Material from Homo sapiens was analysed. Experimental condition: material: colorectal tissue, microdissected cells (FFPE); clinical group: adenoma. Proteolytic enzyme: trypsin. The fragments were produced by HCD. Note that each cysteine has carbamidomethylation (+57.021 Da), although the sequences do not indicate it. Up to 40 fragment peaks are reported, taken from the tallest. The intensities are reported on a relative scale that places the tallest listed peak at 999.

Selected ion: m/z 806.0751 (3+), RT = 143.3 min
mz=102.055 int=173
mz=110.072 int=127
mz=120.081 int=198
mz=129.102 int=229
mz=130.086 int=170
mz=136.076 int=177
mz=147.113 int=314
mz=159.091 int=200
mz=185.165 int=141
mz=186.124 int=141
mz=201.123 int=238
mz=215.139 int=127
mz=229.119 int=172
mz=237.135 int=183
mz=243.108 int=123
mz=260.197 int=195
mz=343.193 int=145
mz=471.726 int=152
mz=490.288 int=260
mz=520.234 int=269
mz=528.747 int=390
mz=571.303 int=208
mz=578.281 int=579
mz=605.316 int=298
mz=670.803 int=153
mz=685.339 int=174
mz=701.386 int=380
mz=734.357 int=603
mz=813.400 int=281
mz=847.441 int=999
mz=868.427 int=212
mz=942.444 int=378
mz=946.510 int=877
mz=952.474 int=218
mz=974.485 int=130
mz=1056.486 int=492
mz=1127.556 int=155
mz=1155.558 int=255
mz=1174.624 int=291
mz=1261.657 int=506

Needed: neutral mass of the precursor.
A neutral mass of 2415.203 Da follows from (m/z − 1.00728) × 3.

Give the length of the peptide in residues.
The peptide is 20 residues long.

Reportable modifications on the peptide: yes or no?
Yes, the peptide is modified: deamidation on N11.

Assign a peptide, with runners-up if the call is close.
WRVENQENVSN(+0.98)LVIEDTELK
Assignment confidence: 99%

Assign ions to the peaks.
847.441 (y(7)+); 946.510 (y(8)+); 734.357 (y(6)+); 578.281 (b(9)++); 1261.657 (y(11)+); 1056.486 (b(8)+); 528.747 (b(8)++); 942.444 (b(7)+); 147.113 (y(1)+); 605.316 (y(5)+); 1174.624 (y(10)+); 813.400 (b(6)+); 520.234 (b(8)-NH3++); 490.288 (y(4)+); 1155.558 (b(9)+); 201.123 (internal VE-CO); 129.102 (y(1)-H2O+); 571.303 (b(4)+); 159.091 (imm W); 260.197 (y(2)+); 237.135 (y(4)-NH3++); 685.339 (b(5)+); 102.055 (imm E); 229.119 (internal VE); 130.086 (y(1)-NH3+); 1127.556 (a(9)+); 670.803 (b(11)-NH3++); 471.726 (b(7)++); 243.108 (internal NQ)

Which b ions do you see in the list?
b4, b5, b6, b7, b8 and b9.

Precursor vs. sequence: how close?
Compared with the calculated m/z (806.0712), the error amounts to +4.8 ppm.

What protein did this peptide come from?
Adenylyl cyclase-associated protein 1 (CAP1, Q01518), residues 329 to 348.

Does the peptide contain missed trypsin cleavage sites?
Count: 1. Location: after R2.